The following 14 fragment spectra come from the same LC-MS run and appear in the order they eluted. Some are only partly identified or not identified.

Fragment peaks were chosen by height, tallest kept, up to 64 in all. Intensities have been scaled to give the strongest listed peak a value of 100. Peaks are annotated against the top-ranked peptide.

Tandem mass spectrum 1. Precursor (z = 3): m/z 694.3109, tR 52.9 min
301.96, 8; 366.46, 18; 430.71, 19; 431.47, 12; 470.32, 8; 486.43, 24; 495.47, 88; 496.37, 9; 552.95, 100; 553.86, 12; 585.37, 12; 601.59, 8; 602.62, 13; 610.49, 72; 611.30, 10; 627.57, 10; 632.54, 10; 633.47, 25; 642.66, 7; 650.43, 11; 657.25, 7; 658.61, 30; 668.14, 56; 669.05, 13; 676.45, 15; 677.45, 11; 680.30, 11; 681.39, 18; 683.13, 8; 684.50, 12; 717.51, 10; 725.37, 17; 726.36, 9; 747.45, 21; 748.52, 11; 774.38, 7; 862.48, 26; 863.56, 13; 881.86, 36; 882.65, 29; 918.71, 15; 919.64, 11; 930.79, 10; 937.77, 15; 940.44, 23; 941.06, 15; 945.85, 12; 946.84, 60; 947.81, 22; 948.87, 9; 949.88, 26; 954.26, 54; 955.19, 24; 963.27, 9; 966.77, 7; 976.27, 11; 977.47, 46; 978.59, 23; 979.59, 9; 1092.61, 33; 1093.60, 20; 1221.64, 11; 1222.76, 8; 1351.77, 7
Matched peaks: y5++ = 301.96, y6++ = 366.46, y8++ = 495.47, y9++ = 552.95, y5-NH3+ = 585.37, y10++ = 610.49, b5+ = 632.54, y11++ = 668.14, y12++ = 725.37, b6+ = 747.45, b6+ isotope = 748.52, b7+ = 862.48, b7+ isotope = 863.56, b16++ = 954.26, b8+ = 977.47, b8+ isotope = 978.59, b9+ = 1092.61, b9+ isotope = 1093.60, b10+ = 1221.64, b10+ isotope = 1222.76
Call: IAYQRN[Deamidated]DDDEEEAARER (prob. 90%)
PTMs: deamidation on N6
Mass error: +0.7 ppm
Organism: Homo sapiens
Order not shown by the fragments: I1-R5, A13-E16

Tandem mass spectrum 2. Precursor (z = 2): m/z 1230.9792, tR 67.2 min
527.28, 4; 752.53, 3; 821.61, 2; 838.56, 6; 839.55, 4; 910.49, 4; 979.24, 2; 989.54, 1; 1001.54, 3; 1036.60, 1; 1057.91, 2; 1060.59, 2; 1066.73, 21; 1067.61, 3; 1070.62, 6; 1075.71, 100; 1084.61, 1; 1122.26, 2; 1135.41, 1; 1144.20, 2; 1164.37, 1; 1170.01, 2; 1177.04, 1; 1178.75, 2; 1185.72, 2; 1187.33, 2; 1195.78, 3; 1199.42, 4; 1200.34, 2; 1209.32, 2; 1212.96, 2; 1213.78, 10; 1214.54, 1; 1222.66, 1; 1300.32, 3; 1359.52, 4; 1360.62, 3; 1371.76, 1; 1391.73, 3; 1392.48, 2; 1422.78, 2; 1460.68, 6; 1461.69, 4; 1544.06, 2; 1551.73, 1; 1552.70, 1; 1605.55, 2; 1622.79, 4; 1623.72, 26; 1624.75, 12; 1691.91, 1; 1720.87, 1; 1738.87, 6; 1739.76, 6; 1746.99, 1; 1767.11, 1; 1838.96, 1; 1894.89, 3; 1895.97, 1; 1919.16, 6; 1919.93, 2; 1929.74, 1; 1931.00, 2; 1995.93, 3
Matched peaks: y7+ = 752.53, b8+ = 838.56, y8+ = 839.55, y9+ = 910.49, b9+ = 1001.54, y20-H2O++ = 1066.73, y10+ = 1070.62, y20++ = 1075.71, y12+ = 1359.52, y12+ isotope = 1360.62, b12+ = 1391.73, y13+ = 1460.68, y13+ isotope = 1461.69, b13+ = 1551.73, b13+ isotope = 1552.70, b14+ = 1622.79, y14+ = 1623.72, y14+ isotope = 1624.75, y17+ = 1894.89, y17+ isotope = 1895.97, y18+ = 1995.93
Call: C[Propionamide]HPGTGVDYTC[Carbamidomethyl]EC[Carbamidomethyl]ASGYQGDGR (prob. 75%)

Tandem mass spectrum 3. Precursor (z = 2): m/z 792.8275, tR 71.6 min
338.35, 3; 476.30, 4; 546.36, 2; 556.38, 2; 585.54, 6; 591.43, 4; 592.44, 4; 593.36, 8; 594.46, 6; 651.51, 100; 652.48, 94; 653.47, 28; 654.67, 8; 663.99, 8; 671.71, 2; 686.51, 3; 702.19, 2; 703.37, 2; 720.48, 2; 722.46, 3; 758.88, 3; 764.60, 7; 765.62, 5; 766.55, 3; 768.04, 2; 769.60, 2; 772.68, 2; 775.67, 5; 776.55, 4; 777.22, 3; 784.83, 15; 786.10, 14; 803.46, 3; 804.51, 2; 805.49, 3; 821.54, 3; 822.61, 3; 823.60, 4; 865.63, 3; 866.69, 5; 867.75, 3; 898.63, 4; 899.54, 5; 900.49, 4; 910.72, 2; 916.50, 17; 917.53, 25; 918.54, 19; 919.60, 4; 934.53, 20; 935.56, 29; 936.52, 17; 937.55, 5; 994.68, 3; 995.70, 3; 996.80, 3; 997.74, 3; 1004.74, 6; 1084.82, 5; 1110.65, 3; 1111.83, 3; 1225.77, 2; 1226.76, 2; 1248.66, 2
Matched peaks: y2+ = 338.35, b4+ = 476.30, b5+ = 591.43, y5+ = 651.51, b6+ = 720.48, y6+ = 764.60, b7-H2O+ = 803.46, b7+ = 821.54, y7+ = 865.63, b8-H2O+ = 916.50, b8+ = 934.53, y8+ = 994.68
Call: C[Carbamidomethyl]GE[Methyl]DDETIPSEYR (prob. 40%) or C[Carbamidomethyl]GED[Methyl]DETIPSEYR (prob. 40%) or C[Carbamidomethyl]GEDD[Methyl]ETIPSEYR (prob. 10%)
These differ only in where the modification sits.
Organism: Homo sapiens

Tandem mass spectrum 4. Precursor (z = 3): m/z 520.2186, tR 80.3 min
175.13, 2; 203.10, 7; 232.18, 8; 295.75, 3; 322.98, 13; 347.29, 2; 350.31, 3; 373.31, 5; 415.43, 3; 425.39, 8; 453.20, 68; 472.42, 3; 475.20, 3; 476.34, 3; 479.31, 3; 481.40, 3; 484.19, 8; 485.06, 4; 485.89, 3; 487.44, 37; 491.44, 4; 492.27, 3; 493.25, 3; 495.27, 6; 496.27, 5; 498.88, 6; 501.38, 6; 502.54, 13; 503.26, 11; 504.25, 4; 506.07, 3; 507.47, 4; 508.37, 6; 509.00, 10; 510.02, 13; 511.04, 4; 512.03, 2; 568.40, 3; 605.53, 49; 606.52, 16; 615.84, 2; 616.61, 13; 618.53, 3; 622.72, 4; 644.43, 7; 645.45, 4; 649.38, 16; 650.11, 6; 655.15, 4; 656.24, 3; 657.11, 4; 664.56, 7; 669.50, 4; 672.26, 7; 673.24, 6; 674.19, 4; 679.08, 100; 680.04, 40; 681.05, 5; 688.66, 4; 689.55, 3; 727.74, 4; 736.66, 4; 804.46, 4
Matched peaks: b2+ = 203.10, y2+ = 232.18, y3+ = 347.29, y7++ = 425.39, y10+++ = 453.20, y4+ = 475.20, y9++ = 605.53, y10++ = 679.08
Call: SDFC[Propionamide]WC[Carbamidomethyl]VDKDGR (prob. 75%)

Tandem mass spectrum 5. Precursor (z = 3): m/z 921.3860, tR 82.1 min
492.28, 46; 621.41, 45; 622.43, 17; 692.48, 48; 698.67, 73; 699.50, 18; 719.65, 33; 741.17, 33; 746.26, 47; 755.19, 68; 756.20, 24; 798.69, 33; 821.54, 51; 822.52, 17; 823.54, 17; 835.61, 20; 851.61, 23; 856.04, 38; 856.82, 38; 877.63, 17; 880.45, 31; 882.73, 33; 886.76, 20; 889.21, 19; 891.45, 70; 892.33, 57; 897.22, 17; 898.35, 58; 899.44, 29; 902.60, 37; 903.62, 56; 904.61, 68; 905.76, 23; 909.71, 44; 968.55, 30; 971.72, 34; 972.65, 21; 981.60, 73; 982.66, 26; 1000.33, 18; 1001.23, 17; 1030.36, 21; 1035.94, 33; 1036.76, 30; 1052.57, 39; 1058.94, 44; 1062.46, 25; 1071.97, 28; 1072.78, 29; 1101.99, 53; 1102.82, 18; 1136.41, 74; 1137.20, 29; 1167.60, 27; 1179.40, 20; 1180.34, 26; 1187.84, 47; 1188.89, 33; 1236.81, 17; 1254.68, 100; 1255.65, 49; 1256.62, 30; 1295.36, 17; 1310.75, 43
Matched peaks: y4+ = 492.28, y5+ = 621.41, y5+ isotope = 622.43, y6+ = 692.48, b12++ = 698.67, b13++ = 755.19, b14++ = 798.69, y7+ = 821.54, y7+ isotope = 822.52, b15++ = 856.04, y16-H2O++ = 889.21, b16++ = 891.45, y16++ = 898.35, b8+ = 968.55, b17++ = 971.72, y8+ = 981.60, y8+ isotope = 982.66, b18++ = 1035.94, y9+ = 1052.57, b20++ = 1136.41, y10+ = 1167.60, y21++ = 1187.84, y11+ = 1254.68, y11+ isotope = 1255.65
Call: C[Propionamide]TLPEHESPSQDISDAC[Carbamidomethyl]EAESTER (prob. 70%)

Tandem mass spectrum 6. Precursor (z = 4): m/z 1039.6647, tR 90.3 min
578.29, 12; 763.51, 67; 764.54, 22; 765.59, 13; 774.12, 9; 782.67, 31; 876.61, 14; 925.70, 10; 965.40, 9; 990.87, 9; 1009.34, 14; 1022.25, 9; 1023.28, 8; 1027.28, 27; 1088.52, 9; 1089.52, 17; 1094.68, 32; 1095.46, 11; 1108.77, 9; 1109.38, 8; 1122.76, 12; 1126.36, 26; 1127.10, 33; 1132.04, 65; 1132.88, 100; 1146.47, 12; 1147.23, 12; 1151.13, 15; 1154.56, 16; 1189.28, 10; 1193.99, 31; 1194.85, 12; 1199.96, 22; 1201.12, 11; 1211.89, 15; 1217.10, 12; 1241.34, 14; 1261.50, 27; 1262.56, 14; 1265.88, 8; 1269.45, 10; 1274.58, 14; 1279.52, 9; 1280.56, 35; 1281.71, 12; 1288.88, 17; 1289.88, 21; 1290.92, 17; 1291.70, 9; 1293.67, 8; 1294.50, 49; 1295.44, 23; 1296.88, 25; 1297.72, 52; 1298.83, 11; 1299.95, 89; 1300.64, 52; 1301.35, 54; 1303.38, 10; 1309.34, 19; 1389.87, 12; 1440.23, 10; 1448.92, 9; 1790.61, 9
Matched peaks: y5+ = 578.29, y7+ = 763.51, y7+ isotope = 764.54, y8+ = 876.61, b16++ = 925.70, y29+++ = 1108.77, b29+++ = 1132.04, y30+++ = 1146.47, y21++ = 1211.89, b21++ = 1217.10, y33+++ = 1261.50, y23++ or b22++ = 1296.88, y34+++ = 1299.95, y26-H2O++ = 1440.23
Call: C[Carbamidomethyl]VDGQC[Carbamidomethyl]IC[Carbamidomethyl]HEGFTGLDC[Propionamide]GQHSC[Carbamidomethyl]PSDC[Carbamidomethyl]NNLGQC[Carbamidomethyl]VSGR (prob. 45%)

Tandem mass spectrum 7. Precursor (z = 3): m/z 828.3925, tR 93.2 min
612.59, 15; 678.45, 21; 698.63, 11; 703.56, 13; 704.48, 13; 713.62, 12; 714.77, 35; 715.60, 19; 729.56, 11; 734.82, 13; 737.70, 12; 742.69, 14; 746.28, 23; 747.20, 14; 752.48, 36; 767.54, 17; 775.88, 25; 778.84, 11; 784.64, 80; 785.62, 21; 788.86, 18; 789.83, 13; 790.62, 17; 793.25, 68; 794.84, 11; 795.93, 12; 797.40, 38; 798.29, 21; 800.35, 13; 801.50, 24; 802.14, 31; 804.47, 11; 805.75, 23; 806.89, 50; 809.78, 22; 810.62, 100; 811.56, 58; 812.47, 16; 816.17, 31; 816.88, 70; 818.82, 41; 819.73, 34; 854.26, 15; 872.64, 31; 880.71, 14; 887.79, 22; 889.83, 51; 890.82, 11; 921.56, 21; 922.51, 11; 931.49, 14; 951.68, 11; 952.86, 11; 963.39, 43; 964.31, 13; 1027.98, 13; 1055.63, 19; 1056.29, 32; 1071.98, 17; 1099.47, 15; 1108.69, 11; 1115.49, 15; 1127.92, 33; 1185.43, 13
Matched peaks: y6+ = 678.45, y22+++ = 752.48, y7+ = 793.25, y15++ = 797.40, y16++ = 854.26, y17++ = 889.83, y18++ = 963.39, y20++ = 1056.29, y21++ = 1099.47, y22++ = 1127.92
Call: IDGSGQ[Deamidated]M[Oxidation]AITVDVEVASDTPHPAR (prob. 25%)

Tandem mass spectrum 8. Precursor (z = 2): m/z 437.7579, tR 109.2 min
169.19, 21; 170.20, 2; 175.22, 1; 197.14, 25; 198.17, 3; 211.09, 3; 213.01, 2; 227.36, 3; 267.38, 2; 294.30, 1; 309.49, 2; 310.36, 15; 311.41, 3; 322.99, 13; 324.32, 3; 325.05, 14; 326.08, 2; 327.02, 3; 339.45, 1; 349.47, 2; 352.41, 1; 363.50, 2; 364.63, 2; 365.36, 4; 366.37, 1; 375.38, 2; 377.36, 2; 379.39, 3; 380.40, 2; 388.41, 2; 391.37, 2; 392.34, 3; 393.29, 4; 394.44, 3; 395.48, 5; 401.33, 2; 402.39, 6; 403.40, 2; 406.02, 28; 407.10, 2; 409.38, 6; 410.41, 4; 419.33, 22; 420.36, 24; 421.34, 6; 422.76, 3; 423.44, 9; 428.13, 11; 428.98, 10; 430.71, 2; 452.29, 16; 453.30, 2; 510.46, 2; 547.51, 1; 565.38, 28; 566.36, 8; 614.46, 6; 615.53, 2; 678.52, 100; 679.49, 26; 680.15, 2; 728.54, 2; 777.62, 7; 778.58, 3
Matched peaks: a2+ = 169.19, b2+ = 197.14, y2+ = 294.30, b3+ = 310.36, y3+ = 365.36, b4+ = 423.44, y4+ = 452.29, y4+ isotope = 453.30, b5+ = 510.46, y5+ = 565.38, y5+ isotope = 566.36, y6+ = 678.52, y6+ isotope = 679.49, b7+ = 728.54, y7+ = 777.62, y7+ isotope = 778.58
Call: PVLISAM[Oxidation]K (prob. 99%)
PTMs: oxidation on M7
Mass error: +2.1 ppm
Organism: Homo sapiens
Order not shown by the fragments: none

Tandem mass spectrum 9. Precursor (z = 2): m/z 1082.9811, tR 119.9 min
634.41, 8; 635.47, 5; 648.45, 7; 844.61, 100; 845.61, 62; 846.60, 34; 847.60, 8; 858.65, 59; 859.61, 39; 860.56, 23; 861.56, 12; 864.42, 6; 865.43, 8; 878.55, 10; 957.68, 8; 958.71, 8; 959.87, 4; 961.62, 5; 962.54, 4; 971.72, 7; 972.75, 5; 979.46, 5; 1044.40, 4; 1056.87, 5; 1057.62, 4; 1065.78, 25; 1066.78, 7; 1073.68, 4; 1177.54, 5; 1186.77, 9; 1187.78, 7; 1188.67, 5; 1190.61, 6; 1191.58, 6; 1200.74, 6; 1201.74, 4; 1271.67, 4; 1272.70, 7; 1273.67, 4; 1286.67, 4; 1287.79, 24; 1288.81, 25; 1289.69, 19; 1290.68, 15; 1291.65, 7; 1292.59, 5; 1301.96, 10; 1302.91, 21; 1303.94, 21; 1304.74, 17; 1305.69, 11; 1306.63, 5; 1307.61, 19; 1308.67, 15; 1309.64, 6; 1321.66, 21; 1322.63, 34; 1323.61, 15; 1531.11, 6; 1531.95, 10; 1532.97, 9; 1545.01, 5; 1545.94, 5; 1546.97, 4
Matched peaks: none made
Call: no confident match

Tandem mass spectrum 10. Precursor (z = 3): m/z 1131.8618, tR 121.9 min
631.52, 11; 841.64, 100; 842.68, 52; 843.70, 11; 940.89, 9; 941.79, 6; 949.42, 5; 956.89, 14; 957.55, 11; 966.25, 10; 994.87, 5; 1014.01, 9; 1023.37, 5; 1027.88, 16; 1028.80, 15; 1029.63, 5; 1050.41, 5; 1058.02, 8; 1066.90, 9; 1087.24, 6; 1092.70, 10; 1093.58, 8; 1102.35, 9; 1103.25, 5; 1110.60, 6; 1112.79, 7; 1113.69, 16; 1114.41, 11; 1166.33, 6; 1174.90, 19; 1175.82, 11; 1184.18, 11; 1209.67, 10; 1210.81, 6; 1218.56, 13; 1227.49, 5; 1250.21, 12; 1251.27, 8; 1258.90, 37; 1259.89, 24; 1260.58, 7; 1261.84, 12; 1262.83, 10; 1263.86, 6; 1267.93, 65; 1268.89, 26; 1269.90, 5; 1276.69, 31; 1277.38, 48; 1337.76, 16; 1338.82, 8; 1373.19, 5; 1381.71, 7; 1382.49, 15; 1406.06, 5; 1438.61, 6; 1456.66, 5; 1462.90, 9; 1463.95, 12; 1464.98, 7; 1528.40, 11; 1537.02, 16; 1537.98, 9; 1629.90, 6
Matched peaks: y5+ = 631.52, y7+ = 841.64, y7+ isotope = 842.68, b22++ = 1110.60, y10+ = 1174.90, y10+ isotope = 1175.82, b23++ = 1184.18, b11+ = 1209.67, b11+ isotope = 1210.81, y11+ = 1261.84, y11+ isotope = 1262.83, b25++ = 1277.38, b12+ = 1337.76, b12+ isotope = 1338.82, b27++ = 1382.49, y14+ = 1462.90, b29-H2O++ = 1528.40
Call: DLTSLGHNENQQGSFSSQ[Deamidated]GGSSFSVPIFYSSK (prob. 30%) or DLTSLGHNEN[Deamidated]QQGSFSSQGGSSFSVPIFYSSK (prob. 15%) or DLTSLGHN[Deamidated]ENQQGSFSSQGGSSFSVPIFYSSK (prob. 10%) or DLTSLGHNENQQ[Deamidated]GSFSSQGGSSFSVPIFYSSK (prob. 10%)
These differ only in where the modification sits.

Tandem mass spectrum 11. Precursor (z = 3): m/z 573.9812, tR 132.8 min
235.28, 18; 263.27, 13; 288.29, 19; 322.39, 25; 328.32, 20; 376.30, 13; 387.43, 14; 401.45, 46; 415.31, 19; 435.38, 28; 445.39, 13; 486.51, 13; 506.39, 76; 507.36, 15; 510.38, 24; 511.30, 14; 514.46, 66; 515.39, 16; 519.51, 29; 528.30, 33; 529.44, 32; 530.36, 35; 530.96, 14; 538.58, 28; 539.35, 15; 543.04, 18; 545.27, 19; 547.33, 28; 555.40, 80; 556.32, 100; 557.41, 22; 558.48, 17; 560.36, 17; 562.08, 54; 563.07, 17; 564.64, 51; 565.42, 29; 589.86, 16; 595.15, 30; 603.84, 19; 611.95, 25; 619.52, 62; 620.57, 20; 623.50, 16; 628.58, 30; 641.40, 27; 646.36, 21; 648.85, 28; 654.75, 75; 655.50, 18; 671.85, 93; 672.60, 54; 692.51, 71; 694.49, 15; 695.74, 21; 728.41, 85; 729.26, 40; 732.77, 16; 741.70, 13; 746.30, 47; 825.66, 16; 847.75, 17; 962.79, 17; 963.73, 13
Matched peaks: y2+ = 288.29, y3+ = 401.45, y4+ = 514.46, y4+ isotope = 515.39, b9++ = 547.33, b10++ = 603.84, y11++ = 695.74, y12++ = 746.30
Call: N[Deamidated]NTEDKLYNLLLLR (prob. 40%) or NN[Deamidated]TEDKLYNLLLLR (prob. 30%) or NNTEDKLYN[Deamidated]LLLLR (prob. 15%)
These differ only in where the modification sits.
Organism: Homo sapiens

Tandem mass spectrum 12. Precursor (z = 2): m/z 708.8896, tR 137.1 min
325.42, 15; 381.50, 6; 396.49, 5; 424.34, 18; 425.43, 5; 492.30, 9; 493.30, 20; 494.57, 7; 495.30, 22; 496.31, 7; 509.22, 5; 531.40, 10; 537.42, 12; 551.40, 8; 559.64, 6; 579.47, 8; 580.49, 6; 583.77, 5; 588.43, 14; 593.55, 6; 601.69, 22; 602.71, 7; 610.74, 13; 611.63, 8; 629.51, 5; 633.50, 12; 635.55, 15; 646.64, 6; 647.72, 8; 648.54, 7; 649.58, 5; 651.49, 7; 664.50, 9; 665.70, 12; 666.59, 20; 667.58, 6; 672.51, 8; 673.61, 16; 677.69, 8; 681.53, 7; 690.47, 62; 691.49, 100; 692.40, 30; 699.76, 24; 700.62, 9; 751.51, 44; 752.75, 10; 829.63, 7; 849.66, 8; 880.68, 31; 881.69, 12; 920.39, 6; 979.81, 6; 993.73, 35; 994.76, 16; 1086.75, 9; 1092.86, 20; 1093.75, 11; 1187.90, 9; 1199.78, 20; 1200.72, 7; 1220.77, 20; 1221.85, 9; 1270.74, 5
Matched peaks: b3+ = 325.42, a4+ = 396.49, b4+ = 424.34, b4+ isotope = 425.43, y5+ = 531.40, b5+ = 537.42, y6+ = 588.43, b6+ = 666.59, b6+ isotope = 667.58, y7+ = 751.51, b7+ = 829.63, y8+ = 880.68, y8+ isotope = 881.69, y9+ = 993.73, y9+ isotope = 994.76, b10+ = 1086.75, y10+ = 1092.86, y10+ isotope = 1093.75, b11+ = 1199.78, b11+ isotope = 1200.72, y11+ = 1220.77, y11+ isotope = 1221.85, b12+ = 1270.74
Call: PVQVLEYGEAIAK (prob. 99%)
PTMs: none
Mass error: -1.0 ppm
Organism: Homo sapiens
Order not shown by the fragments: P1-V2, E9-A10

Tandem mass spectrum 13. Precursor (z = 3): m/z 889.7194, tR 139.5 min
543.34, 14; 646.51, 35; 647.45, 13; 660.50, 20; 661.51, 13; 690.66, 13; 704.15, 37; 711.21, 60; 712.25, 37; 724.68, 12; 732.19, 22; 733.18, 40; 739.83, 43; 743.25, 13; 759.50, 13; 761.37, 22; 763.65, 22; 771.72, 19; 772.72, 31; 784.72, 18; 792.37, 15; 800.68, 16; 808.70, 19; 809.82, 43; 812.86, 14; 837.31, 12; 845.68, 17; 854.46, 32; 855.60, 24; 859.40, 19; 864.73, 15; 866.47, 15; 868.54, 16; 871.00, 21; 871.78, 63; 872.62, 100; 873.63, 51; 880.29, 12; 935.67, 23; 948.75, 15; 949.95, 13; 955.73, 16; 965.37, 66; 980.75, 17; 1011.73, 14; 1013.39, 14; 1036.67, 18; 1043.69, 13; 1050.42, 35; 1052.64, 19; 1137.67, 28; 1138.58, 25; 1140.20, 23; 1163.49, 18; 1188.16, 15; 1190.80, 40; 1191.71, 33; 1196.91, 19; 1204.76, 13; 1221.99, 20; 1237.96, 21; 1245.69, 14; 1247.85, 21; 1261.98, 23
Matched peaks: y5+ = 646.51, y5+ isotope = 647.45, y11++ = 711.21, y6+ = 761.37, b14++ = 809.82, b7+ = 871.78, y7+ = 935.67, y16++ = 955.73, b17++ = 1011.73, b9+ = 1043.69, y8+ = 1050.42, y9+ = 1137.67, y9+ isotope = 1138.58, b19++ or y19-H2O++ = 1140.20, b10+ = 1190.80, b10+ isotope = 1191.71, b20++ or y20-H2O++ = 1196.91, b11+ = 1247.85
Call: C[Carbamidomethyl]PINC[Carbamidomethyl]LLGDFGPWSDC[Propionamide]DPC[Carbamidomethyl]IEK (prob. 75%)

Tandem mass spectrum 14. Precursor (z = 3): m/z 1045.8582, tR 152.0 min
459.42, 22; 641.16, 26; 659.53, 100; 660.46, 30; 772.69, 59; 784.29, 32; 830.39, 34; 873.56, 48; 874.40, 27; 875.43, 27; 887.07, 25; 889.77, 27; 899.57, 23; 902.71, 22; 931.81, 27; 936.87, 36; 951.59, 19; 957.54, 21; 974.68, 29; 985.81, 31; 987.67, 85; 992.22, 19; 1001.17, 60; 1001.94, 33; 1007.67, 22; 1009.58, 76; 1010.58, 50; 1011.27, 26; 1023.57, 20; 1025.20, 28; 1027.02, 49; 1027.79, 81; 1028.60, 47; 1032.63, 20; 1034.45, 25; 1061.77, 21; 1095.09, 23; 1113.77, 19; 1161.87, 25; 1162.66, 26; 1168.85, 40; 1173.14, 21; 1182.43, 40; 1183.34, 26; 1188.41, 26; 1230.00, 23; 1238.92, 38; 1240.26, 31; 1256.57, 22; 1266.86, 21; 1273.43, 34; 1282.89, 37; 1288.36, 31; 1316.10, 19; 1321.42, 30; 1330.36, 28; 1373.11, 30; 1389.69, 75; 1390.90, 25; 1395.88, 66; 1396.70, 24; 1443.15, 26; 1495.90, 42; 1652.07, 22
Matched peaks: y4+ = 459.42, y6+ = 659.53, y6+ isotope = 660.46, y7+ = 772.69, y15++ or b9-H2O+ = 830.39, y16++ = 873.56, y18++ = 987.67, b12+ = 1161.87, b23-H2O++ = 1173.14, b23++ = 1182.43, b24++ = 1238.92, y11+ or y24-H2O++ = 1256.57, b25-H2O++ = 1273.43, y25++ = 1316.10, b14+ = 1389.69
Call: LSDSTTGADSLLDISSEADQQDLLSLLQAK picked at isotope +1 (prob. 45%) or LSDSTTGADSLLDISSEADQQ[Deamidated]DLLSLLQAK (prob. 15%) or LSDSTTGADSLLDISSEADQ[Deamidated]QDLLSLLQAK (prob. 15%)

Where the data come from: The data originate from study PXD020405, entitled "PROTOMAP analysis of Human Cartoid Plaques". Organism(s): Homo sapiens. The study compares the proteome of ruptured (ulcerated) regions of human carotid atherosclerotic plaques with stable plaque tissue from the same specimens, using the PROTOMAP approach. The digesting enzyme was trypsin. Fragmentation type: CID. Fragment tolerance: 0.5 m/z.